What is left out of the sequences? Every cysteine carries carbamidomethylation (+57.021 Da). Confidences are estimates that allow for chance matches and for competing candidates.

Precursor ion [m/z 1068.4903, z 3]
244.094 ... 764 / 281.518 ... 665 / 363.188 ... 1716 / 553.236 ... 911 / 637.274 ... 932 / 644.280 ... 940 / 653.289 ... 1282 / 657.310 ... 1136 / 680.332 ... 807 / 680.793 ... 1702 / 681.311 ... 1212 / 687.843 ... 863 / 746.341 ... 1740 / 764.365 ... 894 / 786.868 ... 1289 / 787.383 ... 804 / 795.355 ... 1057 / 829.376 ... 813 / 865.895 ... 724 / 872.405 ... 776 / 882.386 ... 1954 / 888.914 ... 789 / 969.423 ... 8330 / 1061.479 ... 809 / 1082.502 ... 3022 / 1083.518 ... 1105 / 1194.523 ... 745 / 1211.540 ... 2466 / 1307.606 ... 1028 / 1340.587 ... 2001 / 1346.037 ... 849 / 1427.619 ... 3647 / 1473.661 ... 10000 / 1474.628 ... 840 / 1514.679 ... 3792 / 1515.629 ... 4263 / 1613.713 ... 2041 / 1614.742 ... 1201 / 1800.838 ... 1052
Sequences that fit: {"IPS[Phospho]PDRITEESVSVVSSEEISSDMSVSEK": "80%", "IPSPDRITEES[Phospho]VSVVSSEEISSDMSVSEK": "10%", "IPSPDRIT[Phospho]EESVSVVSSEEISSDMSVSEK": "10%"}
Same sequence; the site is what is uncertain.
From protein: Zinc finger BED domain-containing protein 4 (ZBED4, O75132)
Precursor neutral mass: 3202.449 Da
Annotation for the leading candidate:
244.094 ... 764 ? / 281.518 ... 665 ? / 363.188 ... 1716 y3 / 553.236 ... 911 ? / 637.274 ... 932 ? / 644.280 ... 940 b11-H2O++ / 653.289 ... 1282 b11++ / 657.310 ... 1136 ? / 680.332 ... 807 y6 / 680.793 ... 1702 ? / 681.311 ... 1212 ? / 687.843 ... 863 ? / 746.341 ... 1740 b13++ / 764.365 ... 894 ? / 786.868 ... 1289 b14-H2O++ / 787.383 ... 804 ? / 795.355 ... 1057 y7 / 829.376 ... 813 ? / 865.895 ... 724 ? / 872.405 ... 776 ? / 882.386 ... 1954 y8 / 888.914 ... 789 b16++ / 969.423 ... 8330 y9 / 1061.479 ... 809 b19++ / 1082.502 ... 3022 y10 / 1083.518 ... 1105 ? / 1194.523 ... 745 y11-NH3 / 1211.540 ... 2466 y11 / 1307.606 ... 1028 y24++ / 1340.587 ... 2001 y12 / 1346.037 ... 849 ? / 1427.619 ... 3647 y13 / 1473.661 ... 10000 b13-H2O / 1474.628 ... 840 b13-NH3 / 1514.679 ... 3792 ? / 1515.629 ... 4263 ? / 1613.713 ... 2041 y15 / 1614.742 ... 1201 ? / 1800.838 ... 1052 ?

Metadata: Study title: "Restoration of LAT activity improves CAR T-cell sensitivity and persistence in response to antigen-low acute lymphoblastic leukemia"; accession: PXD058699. Sample species: Homo sapiens. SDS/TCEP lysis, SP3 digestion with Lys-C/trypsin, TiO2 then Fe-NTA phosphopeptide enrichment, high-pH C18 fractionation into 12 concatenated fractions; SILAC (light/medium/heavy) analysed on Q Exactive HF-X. Protease: trypsin. The peptides were measured on Q Exactive HF-X. Peaks come from MaxQuant's processed lists, in which most multiply charged fragments are given as 1+.